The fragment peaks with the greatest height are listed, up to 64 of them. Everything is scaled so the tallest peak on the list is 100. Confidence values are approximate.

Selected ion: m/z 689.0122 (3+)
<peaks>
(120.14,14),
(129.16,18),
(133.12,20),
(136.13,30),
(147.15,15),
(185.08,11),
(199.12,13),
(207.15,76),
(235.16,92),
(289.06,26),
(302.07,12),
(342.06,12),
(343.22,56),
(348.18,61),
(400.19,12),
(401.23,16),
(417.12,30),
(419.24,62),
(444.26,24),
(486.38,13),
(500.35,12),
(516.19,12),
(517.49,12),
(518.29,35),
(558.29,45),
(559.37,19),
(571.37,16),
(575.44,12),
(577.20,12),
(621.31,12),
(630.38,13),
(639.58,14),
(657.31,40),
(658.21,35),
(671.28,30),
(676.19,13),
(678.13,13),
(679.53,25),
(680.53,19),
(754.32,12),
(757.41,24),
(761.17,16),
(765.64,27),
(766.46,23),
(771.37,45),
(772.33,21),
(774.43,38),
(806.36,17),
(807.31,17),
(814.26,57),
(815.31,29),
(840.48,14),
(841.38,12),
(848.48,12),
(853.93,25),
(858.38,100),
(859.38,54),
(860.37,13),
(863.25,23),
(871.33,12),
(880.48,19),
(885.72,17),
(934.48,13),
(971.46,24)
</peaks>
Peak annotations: imm F = 120.14; y1 = 147.15; a2 = 207.15; b2 = 235.16; y3 = 343.22; b3 = 348.18; b4-H2O = 401.23; b4 = 419.24; y4 = 444.26; y9^2+ = 486.38; b5 = 518.29; y5 = 558.29; y5 M+1 = 559.37; y11^2+ = 630.38; y6 = 657.31; b13^2+ or y7-NH3 = 754.32; y7 = 771.37; y7 M+1 = 772.33; y13^2+ = 774.43; b7 = 806.36; y8-H2O = 840.48; y8 = 858.38; b8 = 934.48; y9 = 971.46
Best candidate: SFLAVC(cam)QQC(cam)LSNVNTPVK
Match confidence: almost certain, 99%
Modifications: carbamidomethylation on C6 and carbamidomethylation on C9 | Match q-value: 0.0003 | Protein's organism: Mus musculus | Observed mass: 2064.015 Da | Residues the ladder does not order: S1-F2, C6-Q7, P16-V17

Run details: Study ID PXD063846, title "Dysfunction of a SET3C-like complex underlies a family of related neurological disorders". Source organism: Mus musculus. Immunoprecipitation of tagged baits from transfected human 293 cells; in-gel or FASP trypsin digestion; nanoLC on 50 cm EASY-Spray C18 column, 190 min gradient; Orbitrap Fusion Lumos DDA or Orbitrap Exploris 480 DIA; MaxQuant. Conditions of this sample: material: cells; treatment: bait: wild-type EGFP-ANKRD11. The proteins underwent trypsin digestion. Fragmentation: HCD. Expect fragment mass errors of up to 0.5 m/z.